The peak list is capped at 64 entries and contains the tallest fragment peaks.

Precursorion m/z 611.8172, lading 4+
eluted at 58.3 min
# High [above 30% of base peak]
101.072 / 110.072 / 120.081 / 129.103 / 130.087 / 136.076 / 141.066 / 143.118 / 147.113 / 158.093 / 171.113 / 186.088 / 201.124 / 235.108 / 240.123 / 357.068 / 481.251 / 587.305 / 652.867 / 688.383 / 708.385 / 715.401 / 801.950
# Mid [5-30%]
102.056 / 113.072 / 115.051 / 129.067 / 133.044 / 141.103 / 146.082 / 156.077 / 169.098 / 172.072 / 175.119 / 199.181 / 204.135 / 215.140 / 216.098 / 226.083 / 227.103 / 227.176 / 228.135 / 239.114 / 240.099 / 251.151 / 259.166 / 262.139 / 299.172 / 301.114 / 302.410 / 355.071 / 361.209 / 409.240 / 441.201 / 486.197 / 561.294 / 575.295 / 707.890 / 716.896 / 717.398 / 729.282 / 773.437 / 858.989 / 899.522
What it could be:
1. NAGNEQDLGIQYK(+114.04)ALKPEVDK, probability 0.99
Mods: a diglycine remnant of ubiquitin on K13
Molecular formula: C105H170N30O37
Monoisotopic mass: 2443.2343 Da
Mass error: +2.2 ppm
Cleavages seen: 13 of 20
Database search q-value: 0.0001
Organism: Homo sapiens
Precursor neutral mass: 2443.240 Da
Residues whose order the peaks leave open: N1-A2, G3-E5, Q6-D7, Y12-K13, A14-L15, P17-E18
Annotated peaks: 101.072 immonium Q; 102.056 immonium E; 129.103 y1-H2O; 130.087 y1-NH3; 136.076 immonium Y; 147.113 y1; 158.093 a2; 186.088 b2; 226.083 b3-NH3; 262.139 y2; 299.172 int. GIQ; 301.114 int. GNE; 361.209 y3; 441.201 int. PEVD; 486.197 b5; 587.305 y5; 652.867 y10++; 707.890 y11-H2O++; 708.385 y11-NH3++; 715.401 y6; 716.896 y11++; 717.398 y11++ isotope; 729.282 b7; 773.437 y12++; 801.950 y13++; 899.522 y8

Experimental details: Source species: Homo sapiens. Conditions of this sample: strain: U2OS; material: cells; treatment: MG132 (proteasome inhibitor); dose: 10 µM; time: 4 h; medium: DMEM with 10% fetal bovine serum; extract: diGly (K-ε-GG) antibody enrichment; fraction: pool P2. Enzyme: trypsin. Fragmentation: HCD; instrument: Q Exactive.